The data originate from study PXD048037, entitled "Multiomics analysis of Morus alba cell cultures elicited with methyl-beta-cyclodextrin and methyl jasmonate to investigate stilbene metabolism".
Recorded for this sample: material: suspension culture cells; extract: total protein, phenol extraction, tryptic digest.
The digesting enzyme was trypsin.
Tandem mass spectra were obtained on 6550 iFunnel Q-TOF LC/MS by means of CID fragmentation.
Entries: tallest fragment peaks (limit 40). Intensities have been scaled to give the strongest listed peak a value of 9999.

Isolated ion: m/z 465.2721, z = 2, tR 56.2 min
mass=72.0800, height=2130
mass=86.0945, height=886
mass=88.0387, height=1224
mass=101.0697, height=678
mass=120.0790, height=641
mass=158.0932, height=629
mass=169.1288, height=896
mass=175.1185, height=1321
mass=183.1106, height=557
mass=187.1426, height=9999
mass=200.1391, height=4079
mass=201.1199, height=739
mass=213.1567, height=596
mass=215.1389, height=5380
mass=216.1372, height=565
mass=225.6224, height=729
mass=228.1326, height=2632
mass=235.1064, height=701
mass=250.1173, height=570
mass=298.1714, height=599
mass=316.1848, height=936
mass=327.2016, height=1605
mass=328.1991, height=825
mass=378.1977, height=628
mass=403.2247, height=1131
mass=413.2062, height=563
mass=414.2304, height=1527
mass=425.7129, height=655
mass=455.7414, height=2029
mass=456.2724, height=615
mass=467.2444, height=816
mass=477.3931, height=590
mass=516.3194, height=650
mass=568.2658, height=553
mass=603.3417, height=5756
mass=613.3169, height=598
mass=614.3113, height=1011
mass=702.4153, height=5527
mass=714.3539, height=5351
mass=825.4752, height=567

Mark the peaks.
175.1185 [y1 +R]; 403.2247 [y3 +ID]; 516.3194 [y4 +L]; 603.3417 [y5 +S]; 702.4153 [y6 +V]; 228.1326 [b2 +NL]; 327.2016 [b3 +V]; 414.2304 [b4 +S]; 158.0932 [y1-NH3]; 200.1391 [a2]; 456.2724 [parent-H2O++]; 213.1567 [int(LV)]; 72.0800 [immonium V]; 86.0945 [immonium L/I]; 88.0387 [immonium D]

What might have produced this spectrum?
NLVSLIDR, probability 0.90

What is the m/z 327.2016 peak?
Assignment for m/z 327.2016: b3, i.e. the first 3 residues (NLV), charge 1+.

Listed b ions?
b2, b3 and b4.

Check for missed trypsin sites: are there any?
No, none.